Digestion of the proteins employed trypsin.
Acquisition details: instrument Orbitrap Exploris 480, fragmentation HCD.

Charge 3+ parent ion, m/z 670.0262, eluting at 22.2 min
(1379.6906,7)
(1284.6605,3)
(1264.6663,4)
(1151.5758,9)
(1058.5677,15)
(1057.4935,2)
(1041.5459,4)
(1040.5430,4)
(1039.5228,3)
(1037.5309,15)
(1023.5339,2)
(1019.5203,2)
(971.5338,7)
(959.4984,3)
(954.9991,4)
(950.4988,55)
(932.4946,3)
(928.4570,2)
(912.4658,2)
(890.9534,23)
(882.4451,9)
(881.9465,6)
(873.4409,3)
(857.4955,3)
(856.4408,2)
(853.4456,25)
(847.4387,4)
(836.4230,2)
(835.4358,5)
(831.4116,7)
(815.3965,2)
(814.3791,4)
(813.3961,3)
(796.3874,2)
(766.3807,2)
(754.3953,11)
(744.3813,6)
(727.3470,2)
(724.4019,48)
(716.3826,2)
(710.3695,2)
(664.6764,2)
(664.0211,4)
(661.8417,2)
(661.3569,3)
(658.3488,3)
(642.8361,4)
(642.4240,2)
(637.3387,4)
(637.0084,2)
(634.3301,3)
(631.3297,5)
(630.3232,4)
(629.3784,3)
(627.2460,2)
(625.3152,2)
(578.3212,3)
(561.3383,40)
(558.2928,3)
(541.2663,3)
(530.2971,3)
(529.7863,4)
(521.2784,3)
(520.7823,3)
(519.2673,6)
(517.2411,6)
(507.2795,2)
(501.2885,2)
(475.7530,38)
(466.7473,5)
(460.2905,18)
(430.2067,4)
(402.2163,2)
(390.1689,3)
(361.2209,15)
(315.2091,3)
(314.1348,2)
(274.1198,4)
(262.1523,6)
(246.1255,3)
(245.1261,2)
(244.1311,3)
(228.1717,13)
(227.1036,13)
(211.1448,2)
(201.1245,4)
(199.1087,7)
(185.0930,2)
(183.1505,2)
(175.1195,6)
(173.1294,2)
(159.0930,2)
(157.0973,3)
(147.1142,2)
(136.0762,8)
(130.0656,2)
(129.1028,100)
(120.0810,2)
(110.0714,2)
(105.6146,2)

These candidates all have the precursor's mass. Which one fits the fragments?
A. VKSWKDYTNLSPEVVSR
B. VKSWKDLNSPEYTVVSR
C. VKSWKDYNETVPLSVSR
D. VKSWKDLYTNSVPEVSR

It is B, VKSWKDLNSPEYTVVSR. The b and y ions that match come to 15 for A, 27 for B, 13 for C and 15 for D.

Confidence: 0.99
Ions assigned: 175.1195 -> y1; 262.1523 -> y2; 361.2209 -> y3; 460.2905 -> y4; 561.3383 -> y5; 724.4019 -> y6; 853.4456 -> y7; 950.4988 -> y8; 475.7530 -> y8++; 1037.5309 -> y9; 519.2673 -> y9++; 1151.5758 -> y10; 1264.6663 -> y11; 1379.6906 -> y12; 754.3953 -> y13++; 847.4387 -> y14++; 890.9534 -> y15++; 954.9991 -> y16++; 228.1717 -> b2; 501.2885 -> b4; 629.3784 -> b5; 857.4955 -> b7; 971.5338 -> b8; 1058.5677 -> b9; 529.7863 -> b9++; 1284.6605 -> b11; 642.8361 -> b11++; 245.1261 -> y2-NH3; 835.4358 -> y7-H2O; 836.4230 -> y7-NH3; 932.4946 -> y8-H2O; 466.7473 -> y8-H2O++; 1019.5203 -> y9-H2O; 881.9465 -> y15-H2O++; 882.4451 -> y15-NH3++; 211.1448 -> b2-NH3; 1041.5459 -> b9-NH3; 520.7823 -> b9-H2O++; 521.2784 -> b9-NH3++; 766.3807 -> b13-NH3++; 664.0211 -> p-H2O+++; 157.0973 -> int. SP-CO; 173.1294 -> int. TV-CO; 185.0930 -> int. SP; 199.1087 -> int. PE-CO; 201.1245 -> int. TV; 227.1036 -> int. PE; 244.1311 -> int. KD; 246.1255 -> int. SW-CO; 274.1198 -> int. SW; 314.1348 -> int. SPE; 390.1689 -> int. PEY; 402.2163 -> int. KSW; 517.2411 -> int. SWKD; 136.0762 -> imm. Y; 159.0930 -> imm. W